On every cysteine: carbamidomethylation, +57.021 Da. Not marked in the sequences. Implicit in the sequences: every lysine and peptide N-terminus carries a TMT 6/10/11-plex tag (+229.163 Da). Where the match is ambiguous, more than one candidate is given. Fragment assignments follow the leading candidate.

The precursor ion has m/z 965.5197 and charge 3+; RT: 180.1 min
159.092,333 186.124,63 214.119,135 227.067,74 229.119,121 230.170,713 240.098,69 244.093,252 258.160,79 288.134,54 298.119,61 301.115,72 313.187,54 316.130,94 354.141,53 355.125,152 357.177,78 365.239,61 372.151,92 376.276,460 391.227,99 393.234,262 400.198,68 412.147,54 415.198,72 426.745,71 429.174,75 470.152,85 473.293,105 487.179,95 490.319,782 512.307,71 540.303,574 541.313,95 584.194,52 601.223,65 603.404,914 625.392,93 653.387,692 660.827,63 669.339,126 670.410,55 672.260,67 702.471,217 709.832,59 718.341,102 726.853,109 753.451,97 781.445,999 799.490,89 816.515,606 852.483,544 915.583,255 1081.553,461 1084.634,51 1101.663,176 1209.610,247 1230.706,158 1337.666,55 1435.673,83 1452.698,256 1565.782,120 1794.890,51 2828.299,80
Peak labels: y1 (376.276); y2 (490.319); y3 (603.404); y4 (702.471); y5 (816.515); y6 (915.583); y7 (1101.663); y8 (1230.706); b1 (393.234); b2 (540.303); b3 (653.387); b4 (781.445); b5 (852.483); b7 (1081.553); b8 (1209.610); b9 (1337.666); b10 (1452.698); b11 (1565.782); y2-NH3 (473.293); y5-NH3 (799.490); y7-NH3 (1084.634); b10-NH3 (1435.673); a1 (365.239); a2 (512.307); a3 (625.392); a4 (753.451); internal VN-CO (186.124); internal VN (214.119); internal DL (229.119); internal DQ (244.093); internal EW-CO (288.134); internal EW-H2O (298.119); internal AND (301.115); internal LQA (313.187); internal EW (316.130); internal QDL (357.177); internal DQQ (372.151); internal WVN (400.198); internal VEW (415.198); internal QAND (429.174); internal DQQD (487.179); imm(W) (159.092); cleaved tag (230.170)
Assignment: YFLQANDQQDLVEWVNVLNK
Confidence: 99%
Theoretical neutral mass: 2893.5380 Da
Precursor error: -0.2 ppm
Backbone bonds with an ion: 18 of 19
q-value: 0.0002
Source protein: Pleckstrin homology domain-containing family A member 1 (PLEKHA1, Q9HB21)
Residues: 90-109
Taxon: Homo sapiens
Order taken from the database: N6-D7

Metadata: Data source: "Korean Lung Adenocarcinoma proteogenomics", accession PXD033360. Sample: Homo sapiens. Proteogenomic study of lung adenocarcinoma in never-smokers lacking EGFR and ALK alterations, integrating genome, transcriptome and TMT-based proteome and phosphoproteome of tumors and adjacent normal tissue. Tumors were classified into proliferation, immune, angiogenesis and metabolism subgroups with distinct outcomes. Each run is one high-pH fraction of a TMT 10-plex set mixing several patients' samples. Recorded for this sample: material: lung tissue; clinical group: never-smoker lung adenocarcinoma without EGFR or ALK alteration; extract: tryptic peptides, high-pH reversed-phase fraction, global proteome; fraction: 13. The digestion used trypsin. MS2 spectra: HCD, acquired on Q Exactive.